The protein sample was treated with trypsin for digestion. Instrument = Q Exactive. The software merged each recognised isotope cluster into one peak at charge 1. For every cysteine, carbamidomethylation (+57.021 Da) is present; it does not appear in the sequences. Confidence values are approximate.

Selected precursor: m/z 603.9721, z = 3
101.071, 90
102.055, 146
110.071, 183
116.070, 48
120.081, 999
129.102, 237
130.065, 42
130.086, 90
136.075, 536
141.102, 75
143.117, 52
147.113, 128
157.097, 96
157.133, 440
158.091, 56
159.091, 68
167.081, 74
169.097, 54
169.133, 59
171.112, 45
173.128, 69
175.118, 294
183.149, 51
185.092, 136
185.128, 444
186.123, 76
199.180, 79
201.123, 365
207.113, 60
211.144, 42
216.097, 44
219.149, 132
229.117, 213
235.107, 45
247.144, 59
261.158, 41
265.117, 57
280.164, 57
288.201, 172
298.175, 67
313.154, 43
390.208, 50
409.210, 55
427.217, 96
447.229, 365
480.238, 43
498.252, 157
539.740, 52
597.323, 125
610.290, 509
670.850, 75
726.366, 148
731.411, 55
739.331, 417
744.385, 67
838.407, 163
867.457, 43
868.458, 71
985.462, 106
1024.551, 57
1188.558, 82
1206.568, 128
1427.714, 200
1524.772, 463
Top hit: VEPSLEAVFVEYGSQR
Certainty: 99%
Modified residues: none; Chemical formula: C81H124N20O27; Theoretical neutral mass: 1808.8945 Da; Error: -0.0 ppm; Bonds covered: 9 of 15; Order taken from the database: V1-E2, P3-A7, S14-Q15
Fragment assignments:
mz,ion
101.07,imm. Q
102.06,imm. E
120.08,imm. F
136.08,imm. Y
143.12,AV-CO internal
157.10,PS-CO internal
158.09,y1-NH3
167.08,PS-H2O internal
171.11,AV internal
175.12,y1
185.09,PS internal
201.12,a2
216.10,SQ internal
219.15,VF-CO internal
229.12,b2
247.14,VF internal
298.18,a3
390.21,y3
427.22,EPSL internal
447.23,y4
498.25,PSLEA internal
597.32,PSLEAV internal
610.29,y5
726.37,b7
739.33,y6
838.41,y7
985.46,y8